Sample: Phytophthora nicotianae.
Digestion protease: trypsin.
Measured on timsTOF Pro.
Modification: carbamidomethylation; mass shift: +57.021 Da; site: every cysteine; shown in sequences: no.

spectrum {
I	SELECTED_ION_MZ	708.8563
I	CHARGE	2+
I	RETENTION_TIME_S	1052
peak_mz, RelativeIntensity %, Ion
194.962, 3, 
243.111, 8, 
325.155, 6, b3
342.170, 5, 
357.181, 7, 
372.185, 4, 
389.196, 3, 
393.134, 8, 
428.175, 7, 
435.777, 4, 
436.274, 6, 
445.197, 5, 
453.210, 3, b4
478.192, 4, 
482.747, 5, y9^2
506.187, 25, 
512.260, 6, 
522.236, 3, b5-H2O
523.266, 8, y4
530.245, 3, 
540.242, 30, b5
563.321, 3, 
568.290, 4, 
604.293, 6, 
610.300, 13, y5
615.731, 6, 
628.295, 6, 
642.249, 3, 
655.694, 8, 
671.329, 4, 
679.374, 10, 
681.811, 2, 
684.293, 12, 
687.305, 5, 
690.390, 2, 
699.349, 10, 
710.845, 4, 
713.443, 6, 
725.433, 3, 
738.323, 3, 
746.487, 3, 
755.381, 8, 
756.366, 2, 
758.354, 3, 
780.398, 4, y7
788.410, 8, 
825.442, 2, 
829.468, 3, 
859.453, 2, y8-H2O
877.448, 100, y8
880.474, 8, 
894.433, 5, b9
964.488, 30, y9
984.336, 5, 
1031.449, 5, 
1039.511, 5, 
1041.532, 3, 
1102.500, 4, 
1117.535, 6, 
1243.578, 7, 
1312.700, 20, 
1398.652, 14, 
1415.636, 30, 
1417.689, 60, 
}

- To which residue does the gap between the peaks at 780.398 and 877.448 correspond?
  Here the gap is 97.050, a match for proline (P) with its residue mass of 97.053.

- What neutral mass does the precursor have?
  Applying (m/z − 1.00728) × 2 yields 1415.698 Da.

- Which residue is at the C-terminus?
  R, arginine.

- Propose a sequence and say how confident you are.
  1. [-17.0265]-QVNQSPAVSQGYR, probability 90%

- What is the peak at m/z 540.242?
  mz=540.242; ion=b5; description=the first 5 residues (QVNQS), charge 1+